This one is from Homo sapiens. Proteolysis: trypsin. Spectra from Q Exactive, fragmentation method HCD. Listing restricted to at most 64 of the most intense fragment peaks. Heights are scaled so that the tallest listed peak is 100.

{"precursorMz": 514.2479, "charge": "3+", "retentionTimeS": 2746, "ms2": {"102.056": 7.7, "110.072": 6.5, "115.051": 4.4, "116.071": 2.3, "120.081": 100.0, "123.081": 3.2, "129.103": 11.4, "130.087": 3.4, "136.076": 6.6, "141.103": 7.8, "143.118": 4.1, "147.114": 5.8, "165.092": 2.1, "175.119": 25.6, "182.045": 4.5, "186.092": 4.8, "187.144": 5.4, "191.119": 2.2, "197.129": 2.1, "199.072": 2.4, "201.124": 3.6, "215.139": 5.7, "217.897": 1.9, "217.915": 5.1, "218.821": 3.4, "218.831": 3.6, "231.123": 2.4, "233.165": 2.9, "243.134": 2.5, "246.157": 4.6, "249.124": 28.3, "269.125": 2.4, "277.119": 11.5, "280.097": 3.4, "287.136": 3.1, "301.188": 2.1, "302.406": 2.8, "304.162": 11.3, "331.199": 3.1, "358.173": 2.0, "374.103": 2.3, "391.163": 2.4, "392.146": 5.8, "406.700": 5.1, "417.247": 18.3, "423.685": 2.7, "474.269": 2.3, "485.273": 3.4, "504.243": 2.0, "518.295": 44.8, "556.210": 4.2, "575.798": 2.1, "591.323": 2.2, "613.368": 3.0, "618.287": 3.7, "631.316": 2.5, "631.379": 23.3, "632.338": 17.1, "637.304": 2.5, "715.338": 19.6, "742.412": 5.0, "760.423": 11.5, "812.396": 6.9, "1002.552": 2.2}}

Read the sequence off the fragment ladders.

Precursor m/z = 514.2479, charge = 3+, neutral mass = 1539.722 Da.

y ladder, read from the C-terminal end, beginning with water plus a proton (19.018):
y1 175.119: +156.101 = R
y2 304.162: +129.043 = E
y3 417.247: +113.085 = L/I
y4 518.295: +101.048 = T
y5 631.379: +113.084 = L/I
y6 760.423: +129.044 = E
y? 1002.552: +242.129 = a gap consistent with E + L/I, or K + N
Step from the final y ion to the whole peptide (MH+): 538.18 = residues left unassigned

b series from the N-terminal end, starting value H+ (1.007):
b2 277.119: +276.112 = a gap consistent with E + F
b3 392.146: +115.027 = D

Given the precursor mass, the b ion at 392.146 and the y ion at 1002.552 break bonds that are 147.04 apart: M(+15.99)

Sequence with mass gaps: {276.112}DM[+15.9949]{242.129}ELTLER. L is written for L/I.

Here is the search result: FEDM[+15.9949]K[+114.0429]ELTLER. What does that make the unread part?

276.112 = FE (calculated 276.111)
242.129 = K[+114.0429] (calculated 242.138)
The whole peptide comes to 1539.724 Da, against 1539.722 measured.

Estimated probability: 99%
Ion assignments:
* 102.056 = imm E
* 120.081 = imm F
* 175.119 = y1+
* 187.144 = internal LT-CO
* 197.129 = internal LT-H2O
* 215.139 = internal LT
* 243.134 = internal EL
* 249.124 = a2+
* 277.119 = b2+
* 287.136 = y2-NH3+
* 304.162 = y2+
* 391.163 = b5++
* 392.146 = b3+
* 417.247 = y3+
* 485.273 = internal K[+114.0429]EL
* 518.295 = y4+
* 613.368 = y5-H2O+
* 631.379 = y5+
* 742.412 = y6-H2O+
* 760.423 = y6+
* 1002.552 = y7+